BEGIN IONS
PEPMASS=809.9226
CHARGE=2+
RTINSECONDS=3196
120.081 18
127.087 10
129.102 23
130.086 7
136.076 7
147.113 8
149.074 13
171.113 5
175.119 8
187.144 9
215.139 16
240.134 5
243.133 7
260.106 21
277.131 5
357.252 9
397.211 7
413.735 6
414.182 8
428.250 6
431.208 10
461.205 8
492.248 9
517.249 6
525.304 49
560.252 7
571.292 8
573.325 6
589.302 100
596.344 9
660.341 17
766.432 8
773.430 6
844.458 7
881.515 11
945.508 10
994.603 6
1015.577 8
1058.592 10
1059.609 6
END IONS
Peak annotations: 147.11 y1, 357.25 y3, 573.33 y5, 1058.59 y10, 660.34 y13^2, 243.13 b2, 129.10 y1-H2O, 130.09 y1-NH3, 215.14 a2, 120.08 imm(F)
Ranked matches:
#1 LEGGGFSGVAK(carb)SEPLK - 30%

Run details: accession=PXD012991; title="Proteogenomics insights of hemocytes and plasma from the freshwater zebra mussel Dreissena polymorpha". Derived from Dreissena polymorpha. Digestion protease: trypsin. Analysis was carried out on Q Exactive.